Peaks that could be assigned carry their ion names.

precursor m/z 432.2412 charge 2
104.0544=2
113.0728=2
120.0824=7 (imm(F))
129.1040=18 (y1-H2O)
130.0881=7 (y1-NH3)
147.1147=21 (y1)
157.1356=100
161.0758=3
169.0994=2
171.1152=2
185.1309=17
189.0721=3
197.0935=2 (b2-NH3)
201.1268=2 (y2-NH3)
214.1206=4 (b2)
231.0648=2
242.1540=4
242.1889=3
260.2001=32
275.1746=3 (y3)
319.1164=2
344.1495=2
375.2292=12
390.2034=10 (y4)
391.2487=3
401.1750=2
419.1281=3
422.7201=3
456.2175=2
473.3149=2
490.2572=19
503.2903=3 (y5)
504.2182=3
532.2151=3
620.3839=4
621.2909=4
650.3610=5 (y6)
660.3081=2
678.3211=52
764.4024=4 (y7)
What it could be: {"VNFIN[Deamidated]GAK": 0.99}
Calculated mass: 862.4549 Da
Matched intensity: 23%
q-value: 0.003
From protein: histidine kinase (C122C_1499, A0A9Q3SX37)
Protein positions: 136-143
Organism: Leuconostoc gasicomitatum
Precursor neutral mass: 862.468 Da

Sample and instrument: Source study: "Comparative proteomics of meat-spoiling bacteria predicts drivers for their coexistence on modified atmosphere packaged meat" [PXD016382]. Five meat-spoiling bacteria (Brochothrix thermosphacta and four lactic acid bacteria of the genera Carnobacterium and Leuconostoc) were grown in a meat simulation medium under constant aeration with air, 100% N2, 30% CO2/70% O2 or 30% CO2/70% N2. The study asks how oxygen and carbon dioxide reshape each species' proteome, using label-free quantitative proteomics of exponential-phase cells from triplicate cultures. Conditions of this sample: material: bacterial cells; medium: meat simulation medium; time: exponential growth phase. Peptides were produced with trypsin as the protease. MS/MS on Q Exactive HF-X, fragmentation by HCD.